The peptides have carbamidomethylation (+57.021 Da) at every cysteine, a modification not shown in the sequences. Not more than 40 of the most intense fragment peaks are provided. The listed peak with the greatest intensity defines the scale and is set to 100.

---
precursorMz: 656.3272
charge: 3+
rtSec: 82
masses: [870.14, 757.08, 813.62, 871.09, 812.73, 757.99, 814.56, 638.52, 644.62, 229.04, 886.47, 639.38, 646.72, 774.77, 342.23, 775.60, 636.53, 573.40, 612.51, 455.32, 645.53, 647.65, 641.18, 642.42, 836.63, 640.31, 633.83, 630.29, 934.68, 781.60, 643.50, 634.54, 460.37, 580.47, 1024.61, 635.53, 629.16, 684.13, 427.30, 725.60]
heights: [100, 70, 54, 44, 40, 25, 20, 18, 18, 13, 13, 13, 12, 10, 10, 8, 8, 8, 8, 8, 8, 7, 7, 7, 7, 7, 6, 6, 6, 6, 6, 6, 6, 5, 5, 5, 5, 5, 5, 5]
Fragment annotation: 427.30 (y_3) | 757.08 (y_12²⁺) | 813.62 (y_13²⁺) | 870.14 (y_14²⁺) | 934.68 (y_15²⁺) | 229.04 (b_2) | 342.23 (b_3) | 455.32 (b_4)
Candidates, best first:
- VEILPM[+15.9949]MYLALSYDHR (long shot, 15%)
- VEILPMM[+15.9949]YLALSYDHR (long shot, 15%)
- anything else (likely, 70%)
The fragments leave the site open.

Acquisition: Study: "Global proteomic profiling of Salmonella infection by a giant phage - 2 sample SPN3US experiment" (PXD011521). Protease used: trypsin. Measurements were performed with LTQ Orbitrap Velos as the instrument. Fragments were measured at unit resolution, so match them within 0.5 m/z.